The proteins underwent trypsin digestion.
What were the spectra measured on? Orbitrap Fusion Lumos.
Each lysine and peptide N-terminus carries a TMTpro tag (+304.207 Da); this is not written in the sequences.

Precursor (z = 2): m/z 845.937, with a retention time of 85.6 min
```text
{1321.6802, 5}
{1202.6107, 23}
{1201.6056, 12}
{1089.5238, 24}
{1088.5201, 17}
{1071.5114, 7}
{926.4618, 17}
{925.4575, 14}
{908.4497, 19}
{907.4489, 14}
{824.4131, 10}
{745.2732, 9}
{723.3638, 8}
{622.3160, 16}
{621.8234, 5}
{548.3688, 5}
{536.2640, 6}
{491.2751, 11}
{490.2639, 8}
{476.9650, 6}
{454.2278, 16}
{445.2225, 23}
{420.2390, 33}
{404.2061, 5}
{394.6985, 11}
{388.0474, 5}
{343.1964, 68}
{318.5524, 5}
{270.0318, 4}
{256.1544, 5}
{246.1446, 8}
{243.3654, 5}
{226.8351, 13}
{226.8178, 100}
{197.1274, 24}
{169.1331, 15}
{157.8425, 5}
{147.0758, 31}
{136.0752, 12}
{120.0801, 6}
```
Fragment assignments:
y1 147.0758
y2 246.1446
y3 343.1964
y4 490.2639
b1 420.2390
b2 491.2751
b3 622.3160
b4 723.3638
b5 824.4131
b6 925.4575
b7 1088.5201
b8 1201.6056
b6-H2O 907.4489
int PV-CO 169.1331
int PV 197.1274
Imm-F 120.0801
Imm-Y 136.0752
Call: N[Deamidated]AMTTTYLFPVQ
Assignment confidence: 99%
Formula: C71[13C]7H120N14[15N]2O23S; Theoretical neutral mass: 1689.8608 Da; Explained intensity: 49%; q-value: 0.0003; Observed mass: 1689.859 Da